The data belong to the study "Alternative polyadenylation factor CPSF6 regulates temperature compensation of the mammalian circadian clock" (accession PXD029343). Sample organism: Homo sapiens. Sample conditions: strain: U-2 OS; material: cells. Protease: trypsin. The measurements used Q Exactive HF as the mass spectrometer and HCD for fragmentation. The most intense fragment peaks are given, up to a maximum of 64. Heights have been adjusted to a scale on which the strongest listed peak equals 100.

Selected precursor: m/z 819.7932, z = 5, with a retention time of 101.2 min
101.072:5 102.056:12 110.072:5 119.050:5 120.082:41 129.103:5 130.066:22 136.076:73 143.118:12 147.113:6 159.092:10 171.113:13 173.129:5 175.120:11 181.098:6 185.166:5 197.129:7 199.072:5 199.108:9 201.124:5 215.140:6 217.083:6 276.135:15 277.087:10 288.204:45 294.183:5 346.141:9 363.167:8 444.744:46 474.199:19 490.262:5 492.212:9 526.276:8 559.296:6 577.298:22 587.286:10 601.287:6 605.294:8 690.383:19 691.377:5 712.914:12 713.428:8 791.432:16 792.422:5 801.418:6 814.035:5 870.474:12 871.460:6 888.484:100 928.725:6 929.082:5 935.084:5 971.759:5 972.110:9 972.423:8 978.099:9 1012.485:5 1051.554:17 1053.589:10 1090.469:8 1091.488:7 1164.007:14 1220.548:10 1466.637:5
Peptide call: ESFQIFLDELHEHGQLHSM[+15.9949]SSWM[+15.9949]ELYPTISSDIR (confidence 90%)
Molecular formula: C181H268N46O59S2 | Monoisotopic mass: 4093.8826 Da | Error: +11.5 ppm | Intensity explained: 74% | Backbone bonds with an ion: 11 of 33 | Precursor neutral mass: 4093.930 Da | Order not fixed by the main ion series: E1-S2, F3-Q4, F6-L25, S31-D32
Peak assignments: y(1) 175.120, y(2) 288.204, y(4) 490.262, y(5) 577.298, y(6) 690.383, y(7) 791.432, y(8) 888.484, y(8)^2+ 444.744, y(9) 1051.554, y(9)^2+ 526.276, b(2) 217.083, b(4) 492.212, b(5) 605.294, y(8)-18 870.474, y(8)-17 871.460, b(2)-18 199.072, b(3)-18 346.141, b(4)-18 474.199, b(5)-18 587.286, a(1) 102.056, internal-PT-28 171.113, internal-IS-28 173.129, internal-PT-18 181.098, internal-TI-18 197.129, internal-PT 199.108, internal-IS 201.124, internal-TI 215.140, internal-FQ 276.135, internal-M[+15.9949]E 277.087, internal-SFQ 363.167, internal-PTISSD 601.287, Q immonium 101.072, H immonium 110.072, F immonium 120.082, Y immonium 136.076, W immonium 159.092